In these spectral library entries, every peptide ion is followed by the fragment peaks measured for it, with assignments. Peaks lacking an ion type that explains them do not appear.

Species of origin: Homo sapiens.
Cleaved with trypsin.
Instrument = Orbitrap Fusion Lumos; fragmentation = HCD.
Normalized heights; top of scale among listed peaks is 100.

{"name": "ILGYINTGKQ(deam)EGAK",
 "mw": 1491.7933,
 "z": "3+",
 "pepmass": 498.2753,
 "mass_to_charge": [129.10, 130.09, 136.08, 147.11, 193.10, 199.18, 201.13, 218.15, 221.09, 227.18, 228.14, 275.17, 334.18, 404.22, 410.21, 467.24, 523.78, 533.26, 605.31, 633.83, 665.34, 690.37, 718.38, 819.42, 915.46, 916.45, 933.47, 1046.56],
 "I": [92, 29, 96, 55, 43, 83, 13, 12, 34, 18, 19, 16, 30, 16, 12, 28, 34, 27, 16, 61, 16, 26, 54, 52, 15, 25, 100, 38],
 "ion": ["y1-H2O", "y1-NH3", "imm Y", "y1", "int. GY-CO", "a2", "y2-NH3", "y2", "int. GY", "b2", "int. IN", "y3", "int. LGY", "y4", "y8²⁺", "y9²⁺", "y10²⁺", "y5", "y11²⁺", "y12²⁺", "b13-NH3²⁺", "y13²⁺", "y7", "y8", "y9-H2O", "y9-NH3", "y9", "y10"]}
Confidence: 0.99